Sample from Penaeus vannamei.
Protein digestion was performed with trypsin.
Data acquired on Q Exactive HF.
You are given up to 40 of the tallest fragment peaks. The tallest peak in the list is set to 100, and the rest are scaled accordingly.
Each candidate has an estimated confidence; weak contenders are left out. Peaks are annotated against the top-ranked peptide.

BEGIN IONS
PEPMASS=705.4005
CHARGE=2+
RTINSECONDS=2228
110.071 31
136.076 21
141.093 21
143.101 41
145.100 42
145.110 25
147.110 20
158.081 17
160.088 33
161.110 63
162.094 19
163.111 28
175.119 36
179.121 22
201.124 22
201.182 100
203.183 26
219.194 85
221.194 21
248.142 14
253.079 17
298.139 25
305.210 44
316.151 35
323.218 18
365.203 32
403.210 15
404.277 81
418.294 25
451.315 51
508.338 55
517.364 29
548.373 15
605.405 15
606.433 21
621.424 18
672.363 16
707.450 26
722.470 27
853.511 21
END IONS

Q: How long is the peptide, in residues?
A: It contains 10 residues.

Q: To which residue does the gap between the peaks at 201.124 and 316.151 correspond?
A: The two peaks differ by 115.027; this matches aspartate (D), residue mass 115.027.

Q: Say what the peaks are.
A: b2 201.12, b3-H2O 298.14, intact tag 305.21, b3 316.15, y1 451.32, y2 508.34, y3 621.42, y4 722.47, y5 853.51

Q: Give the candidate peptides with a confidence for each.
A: VTDLQMTLGK[+304.2054] [secure, 99%]